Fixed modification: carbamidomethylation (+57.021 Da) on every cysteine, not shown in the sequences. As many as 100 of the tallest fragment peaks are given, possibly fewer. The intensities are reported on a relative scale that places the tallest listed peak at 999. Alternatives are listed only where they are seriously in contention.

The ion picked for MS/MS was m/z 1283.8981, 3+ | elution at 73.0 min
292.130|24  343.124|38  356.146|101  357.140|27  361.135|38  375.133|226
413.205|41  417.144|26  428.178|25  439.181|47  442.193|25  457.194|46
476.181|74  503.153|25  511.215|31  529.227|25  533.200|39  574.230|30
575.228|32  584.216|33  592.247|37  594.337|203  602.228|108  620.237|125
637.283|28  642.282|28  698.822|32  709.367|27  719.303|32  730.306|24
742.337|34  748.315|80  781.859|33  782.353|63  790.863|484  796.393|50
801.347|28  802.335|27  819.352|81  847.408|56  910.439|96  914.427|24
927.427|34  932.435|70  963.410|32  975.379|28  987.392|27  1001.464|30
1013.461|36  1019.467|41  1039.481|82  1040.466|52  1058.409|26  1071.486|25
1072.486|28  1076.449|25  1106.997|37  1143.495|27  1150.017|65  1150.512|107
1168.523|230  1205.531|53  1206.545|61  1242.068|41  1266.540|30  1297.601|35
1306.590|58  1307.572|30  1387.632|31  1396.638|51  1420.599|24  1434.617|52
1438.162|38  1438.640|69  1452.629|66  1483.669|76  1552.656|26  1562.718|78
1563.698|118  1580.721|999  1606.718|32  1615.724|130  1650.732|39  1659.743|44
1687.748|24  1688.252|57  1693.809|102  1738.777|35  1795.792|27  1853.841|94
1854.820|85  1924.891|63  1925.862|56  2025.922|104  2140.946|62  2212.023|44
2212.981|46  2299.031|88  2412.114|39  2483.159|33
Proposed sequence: CVDTGSPEETYQALSADTACIPSLDEENSDRYQK
Certainty: very strong
Elemental formula: C158H245N43O65S2
Monoisotopic mass: 3848.6629 Da
Bond coverage: 25 of 33
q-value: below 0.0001
Observed mass: 3848.672 Da
Assigned peaks: 292.130 [internal YQ]; 356.146 [internal PEE]; 361.135 [internal DTGS]; 375.133 [b3]; 413.205 [internal PSLD]; 457.194 [internal PEET]; 476.181 [b4]; 533.200 [b5]; 594.337 [y4]; 602.228 [b6-H2O]; 620.237 [b6]; 642.282 [y10++]; 698.822 [y11++]; 709.367 [y5]; 742.337 [y12++]; 748.315 [internal PEETYQ]; 781.859 [y13-H2O++]; 782.353 [y13-NH3++]; 790.863 [y13++]; 796.393 [y6]; 847.408 [y14++]; 910.439 [y7]; 927.427 [y15++]; 975.379 [b9]; 1013.461 [y17++]; 1039.481 [y8]; 1058.409 [b10-H2O]; 1150.017 [y20++]; 1150.512 [y9-H2O]; 1168.523 [y9]; 1206.545 [y21++]; 1242.068 [y22++]; 1266.540 [y10-NH3]; 1297.601 [y23-NH3++]; 1387.632 [y24++]; 1396.638 [y11]; 1438.162 [y25++]; 1483.669 [y12]; 1562.718 [y13-H2O]; 1563.698 [y13-NH3]; 1580.721 [y13]; 1606.718 [y28-H2O++]; 1615.724 [y28++]; 1650.732 [y29-NH3++]; 1687.748 [y30++]; 1688.252 [y30++ isotope]; 1693.809 [y14]; 1795.792 [y32++]; 1853.841 [y15]; 1924.891 [y16]; 2025.922 [y17]; 2140.946 [y18]; 2299.031 [y20]; 2412.114 [y21]; 2483.159 [y22]

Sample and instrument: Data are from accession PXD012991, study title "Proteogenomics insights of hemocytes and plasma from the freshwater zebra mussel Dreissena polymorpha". Source organism: Dreissena polymorpha. The proteins underwent trypsin digestion. Data were collected on Q Exactive.